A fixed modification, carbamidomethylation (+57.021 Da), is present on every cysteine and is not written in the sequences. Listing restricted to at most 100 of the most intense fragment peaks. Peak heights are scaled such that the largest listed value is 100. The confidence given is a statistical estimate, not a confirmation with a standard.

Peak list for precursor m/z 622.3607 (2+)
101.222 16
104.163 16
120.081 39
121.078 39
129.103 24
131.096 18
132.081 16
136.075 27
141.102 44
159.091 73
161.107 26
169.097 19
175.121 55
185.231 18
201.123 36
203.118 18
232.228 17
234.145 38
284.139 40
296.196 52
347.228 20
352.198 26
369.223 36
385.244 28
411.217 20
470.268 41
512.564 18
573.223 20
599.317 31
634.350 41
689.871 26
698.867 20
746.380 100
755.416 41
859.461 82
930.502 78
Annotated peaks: 175.121 is y1; 369.223 is y3; 470.268 is y4; 599.317 is y5; 746.380 is y6; 859.461 is y7; 930.502 is y8; 201.123 is b2; 385.244 is b4; 352.198 is y3-17; 296.196 is b3-18; 120.081 is imm F
ID: LSIAIFETPPR
Certainty: high
Modified residues: none; Formula: C58H94N14O16; Mass error: +7.7 ppm; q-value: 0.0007; Protein match: Uncharacterized protein (LOC112277644, A0A7I4CT72); Protein positions: 130-140; Organism: Physcomitrium patens

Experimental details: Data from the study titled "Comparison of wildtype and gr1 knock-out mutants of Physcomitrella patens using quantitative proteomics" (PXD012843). Material from Physcomitrium patens was analysed. The sample: material: protonema; treatment: high light; time: 1 h; mixed genotypes: wild type background (plastid roGFP2 sensor line) and gr1 knockout. The protease here was trypsin. Note that the data were acquired on Q Exactive with HCD fragmentation.